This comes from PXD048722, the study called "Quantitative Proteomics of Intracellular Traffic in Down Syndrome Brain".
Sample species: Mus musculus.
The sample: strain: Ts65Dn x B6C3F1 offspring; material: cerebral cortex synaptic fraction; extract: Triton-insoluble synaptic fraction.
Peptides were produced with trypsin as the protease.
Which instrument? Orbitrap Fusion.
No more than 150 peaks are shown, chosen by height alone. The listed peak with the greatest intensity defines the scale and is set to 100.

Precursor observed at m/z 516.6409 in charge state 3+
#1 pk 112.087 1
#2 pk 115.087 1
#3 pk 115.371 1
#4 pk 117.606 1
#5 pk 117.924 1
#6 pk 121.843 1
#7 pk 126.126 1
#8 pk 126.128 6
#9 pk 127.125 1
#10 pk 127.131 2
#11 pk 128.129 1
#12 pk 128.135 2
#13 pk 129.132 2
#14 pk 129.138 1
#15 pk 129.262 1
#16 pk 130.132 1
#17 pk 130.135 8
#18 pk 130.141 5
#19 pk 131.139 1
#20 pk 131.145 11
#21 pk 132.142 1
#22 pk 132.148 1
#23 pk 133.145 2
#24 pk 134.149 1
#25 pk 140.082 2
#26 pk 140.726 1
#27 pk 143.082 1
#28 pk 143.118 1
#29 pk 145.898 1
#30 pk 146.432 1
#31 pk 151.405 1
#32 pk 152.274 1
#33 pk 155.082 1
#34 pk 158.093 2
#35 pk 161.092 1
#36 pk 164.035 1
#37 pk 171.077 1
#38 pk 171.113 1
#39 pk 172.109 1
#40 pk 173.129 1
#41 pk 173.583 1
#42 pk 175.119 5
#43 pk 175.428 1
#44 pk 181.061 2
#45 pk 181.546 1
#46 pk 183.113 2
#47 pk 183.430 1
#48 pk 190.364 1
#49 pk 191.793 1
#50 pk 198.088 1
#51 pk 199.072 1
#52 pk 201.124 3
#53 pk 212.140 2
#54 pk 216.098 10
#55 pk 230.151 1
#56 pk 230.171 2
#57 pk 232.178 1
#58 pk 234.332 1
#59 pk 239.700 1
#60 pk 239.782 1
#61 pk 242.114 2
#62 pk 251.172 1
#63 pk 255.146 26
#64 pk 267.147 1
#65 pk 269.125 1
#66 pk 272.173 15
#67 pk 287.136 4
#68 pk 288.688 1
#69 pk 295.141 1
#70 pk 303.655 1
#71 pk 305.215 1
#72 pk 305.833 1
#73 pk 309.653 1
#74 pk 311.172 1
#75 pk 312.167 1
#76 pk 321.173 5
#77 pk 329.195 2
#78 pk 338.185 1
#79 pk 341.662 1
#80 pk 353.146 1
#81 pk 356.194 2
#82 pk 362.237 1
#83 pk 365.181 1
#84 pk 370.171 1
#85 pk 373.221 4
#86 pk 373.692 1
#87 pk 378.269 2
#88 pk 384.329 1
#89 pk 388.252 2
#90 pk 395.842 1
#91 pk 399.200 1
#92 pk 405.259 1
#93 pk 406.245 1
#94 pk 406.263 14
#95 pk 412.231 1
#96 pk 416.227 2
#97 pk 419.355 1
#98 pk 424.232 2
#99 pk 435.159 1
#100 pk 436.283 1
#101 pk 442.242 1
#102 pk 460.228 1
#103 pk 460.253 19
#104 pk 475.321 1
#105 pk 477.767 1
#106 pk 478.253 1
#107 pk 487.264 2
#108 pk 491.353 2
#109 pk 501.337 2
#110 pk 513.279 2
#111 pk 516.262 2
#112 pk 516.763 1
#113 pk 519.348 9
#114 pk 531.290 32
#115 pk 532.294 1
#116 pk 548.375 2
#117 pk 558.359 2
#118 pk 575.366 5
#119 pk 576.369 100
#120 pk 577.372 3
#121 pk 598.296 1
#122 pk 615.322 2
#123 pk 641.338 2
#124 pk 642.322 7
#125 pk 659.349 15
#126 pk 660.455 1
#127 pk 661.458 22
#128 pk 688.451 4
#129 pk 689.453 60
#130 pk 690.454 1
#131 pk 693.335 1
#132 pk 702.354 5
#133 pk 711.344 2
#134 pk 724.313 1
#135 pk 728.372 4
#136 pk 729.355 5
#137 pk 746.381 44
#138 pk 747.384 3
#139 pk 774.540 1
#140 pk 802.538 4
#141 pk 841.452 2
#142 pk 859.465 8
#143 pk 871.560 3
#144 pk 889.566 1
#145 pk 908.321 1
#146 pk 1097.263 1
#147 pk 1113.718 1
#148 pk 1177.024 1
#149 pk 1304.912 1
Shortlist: {"[+304.2071]-TLGIISQASTPR": "99%"}
Mods: a TMTpro tag on the N-terminus
Elemental formula: C61[13C]7H119N17[15N]2O21
Theoretical neutral mass: 1546.9003 Da
Precursor error: +0.3 ppm
Matched intensity: 83%
Backbone bonds with an ion: 11 of 11
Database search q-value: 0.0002
From protein: Dematin (Dmtn, Q9WV69)
Location: 105-116
Species: Mus musculus
Stretches of unproven order: none
Peaks accounted for:
immonium R-17 112.09
reporter ion 126.13
reporter ion 126.13
reporter ion 127.13
reporter ion 127.13
reporter ion 128.13
reporter ion 128.14
reporter ion 129.13
reporter ion 129.14
reporter ion 130.13
reporter ion 130.14
reporter ion 130.14
reporter ion 131.14
reporter ion 131.15
reporter ion 132.14
reporter ion 132.15
reporter ion 133.15
reporter ion 134.15
int LG-28 143.12
y1-17 158.09
int LG 171.11
int IS-28 173.13
y1 175.12
int IS-18 183.11
int SQ-18 198.09
int IS 201.12
int SQ 216.10
y2-17 255.15
int SQA-18 269.13
y2 272.17
int SQA 287.14
tag ion 305.22
y6-18^2+ 321.17
y3-17 356.19
y7-17^2+ 365.18
y3 373.22
y7^2+ 373.69
a1 378.27
b1 406.26
y4-18 442.24
y4 460.25
a2 491.35
b2-18 501.34
y5-18 513.28
b2 519.35
y5 531.29
y5 M+1 532.29
a3 548.38
b3-18 558.36
b3 576.37
b3 M+1 577.37
y6-18 641.34
y6-17 642.32
y6 659.35
a4 661.46
b4 689.45
b4 M+1 690.45
y7-18 728.37
y7-17 729.36
y7 746.38
y7 M+1 747.38
a5 774.54
b5 802.54
y8-18 841.45
y8 859.47
b6-18 871.56
b6 889.57